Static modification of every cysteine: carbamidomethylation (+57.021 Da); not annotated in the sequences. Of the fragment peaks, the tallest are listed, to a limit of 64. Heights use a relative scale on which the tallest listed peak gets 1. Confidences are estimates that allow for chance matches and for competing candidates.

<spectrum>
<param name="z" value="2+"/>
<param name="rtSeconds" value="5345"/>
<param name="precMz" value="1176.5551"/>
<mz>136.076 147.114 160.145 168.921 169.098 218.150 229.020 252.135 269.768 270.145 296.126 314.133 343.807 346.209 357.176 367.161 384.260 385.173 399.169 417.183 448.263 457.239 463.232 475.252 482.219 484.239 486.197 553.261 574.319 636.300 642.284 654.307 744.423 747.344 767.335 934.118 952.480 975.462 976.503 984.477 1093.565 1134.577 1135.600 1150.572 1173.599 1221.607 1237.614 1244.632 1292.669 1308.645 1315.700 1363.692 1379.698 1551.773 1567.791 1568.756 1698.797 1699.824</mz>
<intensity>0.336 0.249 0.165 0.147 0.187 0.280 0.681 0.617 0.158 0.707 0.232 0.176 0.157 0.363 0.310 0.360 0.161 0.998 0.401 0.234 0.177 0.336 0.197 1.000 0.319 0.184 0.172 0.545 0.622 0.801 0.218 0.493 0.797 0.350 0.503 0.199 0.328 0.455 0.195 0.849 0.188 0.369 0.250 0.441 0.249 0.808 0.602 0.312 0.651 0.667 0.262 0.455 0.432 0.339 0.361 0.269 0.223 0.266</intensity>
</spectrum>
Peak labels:
- 147.114: y1 +K
- 218.150: y2 +A
- 346.209: y3 +Q
- 475.252: y4 +E
- 574.319: y5 +V
- 744.423: y7 +GL
- 1093.565: y10 +TTM(+15.99)
- 1150.572: y11 +G
- 1237.614: y12 +S
- 1308.645: y13 +A
- 1379.698: y14 +A
- 1567.791: y16 +ST
- 1698.797: y17 +M
- 984.477: y20²⁺ +PAT
- 314.133: b3 +(-17.03)-QTT
- 385.173: b4 +A
- 482.219: b5 +P
- 553.261: b6 +A
- 654.307: b7 +T
- 457.239: y4-H2O
- 975.462: y9-NH3
- 952.480: y20-CH4SO²⁺
- 296.126: b3-H2O
- 367.161: b4-H2O
- 636.300: b7-H2O
- 767.335: b8-H2O
- 357.176: a4
- 169.098: int AP
- 252.135: int TAP-H2O
- 270.145: int TAP
Peptide: (-17.03)-QTTAPATMSTAASGTTM(+15.99)GLVEQAK [weak, 50%] / (-17.03)-QTTAPATM(+15.99)STAASGTTMGLVEQAK [weak, 45%]
Localization is not certain.
Protein's organism: Homo sapiens; Measured neutral mass: 2351.096 Da

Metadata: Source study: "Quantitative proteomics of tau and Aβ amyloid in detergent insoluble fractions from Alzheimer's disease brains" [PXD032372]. Origin (species): Homo sapiens. Sample details: material: frontal cortex; clinical group: Alzheimer's disease. Enzymatic digestion was performed using trypsin. Acquisition: HCD on Orbitrap Eclipse.